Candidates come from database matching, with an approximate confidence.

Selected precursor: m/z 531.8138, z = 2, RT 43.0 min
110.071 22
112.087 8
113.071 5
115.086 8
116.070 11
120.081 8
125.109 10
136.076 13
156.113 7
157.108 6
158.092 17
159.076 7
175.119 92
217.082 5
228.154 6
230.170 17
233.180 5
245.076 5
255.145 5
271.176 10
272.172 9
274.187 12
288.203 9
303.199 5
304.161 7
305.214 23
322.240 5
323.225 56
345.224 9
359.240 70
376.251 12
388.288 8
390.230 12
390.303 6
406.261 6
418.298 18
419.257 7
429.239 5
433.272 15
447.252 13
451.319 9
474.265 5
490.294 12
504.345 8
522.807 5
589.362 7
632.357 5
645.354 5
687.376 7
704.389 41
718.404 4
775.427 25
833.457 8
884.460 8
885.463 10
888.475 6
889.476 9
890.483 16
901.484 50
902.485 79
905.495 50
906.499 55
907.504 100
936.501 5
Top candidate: (tmtpro)-NAVEGLR [98%]
Modified residues: a TMTpro tag on the N-terminus | Precursor error: -2.2 ppm | Share of listed intensity explained: 22% | Backbone bonds with an ion: 6 of 6 | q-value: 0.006 | Protein match: Phospholipid-transporting ATPase IH (ATP11A, P98196) | Residues whose order the peaks leave open: none
Ion assignments:
| m/z | ion |
|---|---|
| 112.087 | Imm-R-NH3 |
| 157.108 | y1-H2O |
| 158.092 | y1-NH3 |
| 175.119 | y1 |
| 271.176 | y2-NH3 |
| 288.203 | y2 |
| 305.214 | tag ion |
| 345.224 | y3 |
| 419.257 | b1 |
| 474.265 | y4 |
| 490.294 | b2 |
| 522.807 | prec-H2O^2 |
| 589.362 | b3 |
| 718.404 | b4 |
| 775.427 | b5 |

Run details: Species sampled: Homo sapiens. The protease here was trypsin. Setup: Orbitrap Exploris 480, HCD.